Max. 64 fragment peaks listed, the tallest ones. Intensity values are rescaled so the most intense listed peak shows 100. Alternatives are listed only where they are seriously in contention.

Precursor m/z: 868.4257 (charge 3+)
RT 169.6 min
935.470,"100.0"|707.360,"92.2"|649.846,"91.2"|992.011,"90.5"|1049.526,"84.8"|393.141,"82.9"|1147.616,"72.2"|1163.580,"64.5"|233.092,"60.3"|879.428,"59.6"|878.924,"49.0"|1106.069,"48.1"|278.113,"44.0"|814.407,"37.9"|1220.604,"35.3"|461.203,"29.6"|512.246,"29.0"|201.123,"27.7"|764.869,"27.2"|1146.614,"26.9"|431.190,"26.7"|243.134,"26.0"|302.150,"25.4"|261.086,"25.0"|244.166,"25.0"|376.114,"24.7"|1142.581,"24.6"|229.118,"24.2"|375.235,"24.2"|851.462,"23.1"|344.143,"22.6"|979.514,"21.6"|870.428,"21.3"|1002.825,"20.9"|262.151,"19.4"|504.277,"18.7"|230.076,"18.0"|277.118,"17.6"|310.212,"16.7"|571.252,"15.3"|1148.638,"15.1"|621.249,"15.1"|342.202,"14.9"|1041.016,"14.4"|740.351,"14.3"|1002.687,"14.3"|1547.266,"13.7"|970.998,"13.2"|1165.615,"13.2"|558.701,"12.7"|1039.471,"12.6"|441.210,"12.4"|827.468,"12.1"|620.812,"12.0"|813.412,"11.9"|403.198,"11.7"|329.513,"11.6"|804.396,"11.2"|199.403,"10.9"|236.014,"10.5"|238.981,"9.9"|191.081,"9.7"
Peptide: YNDLDLLEVDDRYQSFLELSR [0.99]
Elemental formula: C115H175N29O40
Matched intensity: 67%
Cleavages seen: 17 of 20
Organism: Chlorobaculum tepidum
Observed mass: 2602.255 Da
Assigned peaks: [(262.151, "y2"), (375.235, "y3"), (504.277, "y4"), (851.462, "y7"), (979.514, "y8"), (1142.581, "y9"), (649.846, "y10^2+"), (707.360, "y11^2+"), (764.869, "y12^2+"), (814.407, "y13^2+"), (878.924, "y14^2+"), (935.470, "y15^2+"), (992.011, "y16^2+"), (1049.526, "y17^2+"), (1106.069, "y18^2+"), (1163.580, "y19^2+"), (1220.604, "y20^2+"), (278.113, "b2"), (393.141, "b3"), (621.249, "b5"), (1041.016, "y17-NH3^2+"), (261.086, "b2-NH3"), (376.114, "b3-NH3"), (201.123, "LS internal"), (229.118, "DL internal"), (230.076, "ND internal"), (243.134, "LE internal"), (342.202, "LDL internal"), (344.143, "DLD internal"), (879.428, "y14^2+ M+1")]

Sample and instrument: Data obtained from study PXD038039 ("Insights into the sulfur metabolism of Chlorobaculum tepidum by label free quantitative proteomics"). The material is from Chlorobaculum tepidum TLS. Conditions of this sample: material: whole cell lysate; time: 40 hours post incubation. Peptides were produced with trypsin as the protease. Fragmentation type: HCD.